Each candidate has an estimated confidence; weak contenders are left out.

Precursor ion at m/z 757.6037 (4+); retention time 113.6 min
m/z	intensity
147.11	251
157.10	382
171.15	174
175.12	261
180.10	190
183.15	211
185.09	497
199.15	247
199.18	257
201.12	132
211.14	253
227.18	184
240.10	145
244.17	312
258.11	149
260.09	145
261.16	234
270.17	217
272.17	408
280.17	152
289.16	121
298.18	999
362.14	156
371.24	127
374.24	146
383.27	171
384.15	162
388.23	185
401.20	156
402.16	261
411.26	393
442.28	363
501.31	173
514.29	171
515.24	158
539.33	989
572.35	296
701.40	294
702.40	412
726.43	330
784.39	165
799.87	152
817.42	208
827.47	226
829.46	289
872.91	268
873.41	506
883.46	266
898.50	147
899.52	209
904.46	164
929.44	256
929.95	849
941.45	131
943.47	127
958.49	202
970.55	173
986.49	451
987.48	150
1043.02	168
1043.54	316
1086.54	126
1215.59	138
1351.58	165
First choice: SGDAAIVDM[Oxidation]VPGKPM[Oxidation]C[Carbamidomethyl]VESFSDYPPLGR
Estimated confidence: 0.90
Modifications: oxidation on M9, oxidation on M15 and carbamidomethylation on C16
Mass error: +1.1 ppm
Matched intensity: 20%
Cleavages seen: 9 of 27
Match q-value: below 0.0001
Neutral mass: 3026.386 Da
Order taken from the database: S1-D3, V7-F20, P25-G27
Fragment ions:
y1 175.12
b3 260.09
y5++ 270.17
b5-H2O 384.15
b5 402.16
y4 442.28
b6 515.24
y5 539.33
y6 702.40
y7 817.42
y8 904.46

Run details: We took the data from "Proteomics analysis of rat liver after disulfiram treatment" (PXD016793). Derived from Rattus norvegicus. Experimental condition: strain: Sprague-Dawley; material: liver; treatment: none (standard diet alone); dose: 0 mg/kg body weight; medium: standard diet; time: 12 weeks. Digestion: trypsin. Measured on Q Exactive (HCD).